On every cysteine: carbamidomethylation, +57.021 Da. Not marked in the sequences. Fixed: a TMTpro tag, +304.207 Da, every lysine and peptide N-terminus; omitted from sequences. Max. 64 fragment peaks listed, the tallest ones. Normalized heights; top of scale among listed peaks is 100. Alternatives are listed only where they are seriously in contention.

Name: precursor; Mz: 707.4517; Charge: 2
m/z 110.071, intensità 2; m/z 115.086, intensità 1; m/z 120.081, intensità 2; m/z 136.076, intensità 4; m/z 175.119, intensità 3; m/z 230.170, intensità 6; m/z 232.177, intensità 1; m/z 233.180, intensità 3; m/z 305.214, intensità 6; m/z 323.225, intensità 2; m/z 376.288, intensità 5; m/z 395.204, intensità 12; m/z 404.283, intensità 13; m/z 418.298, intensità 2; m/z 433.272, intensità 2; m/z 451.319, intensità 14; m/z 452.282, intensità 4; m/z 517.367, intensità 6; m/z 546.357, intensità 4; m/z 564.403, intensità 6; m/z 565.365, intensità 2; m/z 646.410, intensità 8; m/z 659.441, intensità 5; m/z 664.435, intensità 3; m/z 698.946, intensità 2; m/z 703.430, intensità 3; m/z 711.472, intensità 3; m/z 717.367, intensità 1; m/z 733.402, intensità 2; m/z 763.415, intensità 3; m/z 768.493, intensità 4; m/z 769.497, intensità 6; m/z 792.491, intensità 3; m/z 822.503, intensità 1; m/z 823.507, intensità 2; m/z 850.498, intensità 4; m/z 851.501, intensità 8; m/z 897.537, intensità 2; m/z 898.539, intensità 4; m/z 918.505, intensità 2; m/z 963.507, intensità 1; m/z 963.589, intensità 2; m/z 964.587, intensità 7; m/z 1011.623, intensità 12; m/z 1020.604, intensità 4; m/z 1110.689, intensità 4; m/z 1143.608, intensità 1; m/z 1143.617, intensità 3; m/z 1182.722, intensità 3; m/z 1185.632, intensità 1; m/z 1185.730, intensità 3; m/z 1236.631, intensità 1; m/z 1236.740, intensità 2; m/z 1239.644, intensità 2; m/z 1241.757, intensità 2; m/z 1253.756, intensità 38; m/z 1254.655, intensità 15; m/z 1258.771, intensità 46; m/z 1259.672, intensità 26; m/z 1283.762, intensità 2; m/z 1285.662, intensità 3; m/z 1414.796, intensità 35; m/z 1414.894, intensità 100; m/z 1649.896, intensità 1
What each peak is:
y1: 451.319
y2: 564.403
y3: 711.472
y4: 768.493
y5: 897.537
b1: 404.283
b2: 517.367
b3: 646.410
b4: 703.430
b5: 850.498
b6: 963.589
a1: 376.288
a5: 822.503
immonium F: 120.081
tag ion: 305.214
Possible identities:
* VLEGFIK (confidence 99%)
Modifications: only the fixed ones; Elemental formula: C55[13C]14H114N10[15N]4O16; Theoretical neutral mass: 1412.8888 Da; Precursor mass error: +0.0 ppm; Bond coverage: 6 of 6; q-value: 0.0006; From protein: Protein disulfide isomerase Creld1 (Creld1, Q4V7F2); Protein positions: 412-418; Organism: Rattus norvegicus
Probable co-eluting peptide: FLVQLDGYR, charge 2, m/z 707.90; its peaks: y1 175.119, y3 395.204, b2 565.365, b3 664.435, b4 792.491, b6 1020.604

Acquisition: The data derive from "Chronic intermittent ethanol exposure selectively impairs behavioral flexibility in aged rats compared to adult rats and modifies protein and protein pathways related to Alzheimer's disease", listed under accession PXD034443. This sample is of Rattus norvegicus origin. Digestion was done with trypsin. Spectra were acquired on Q Exactive HF.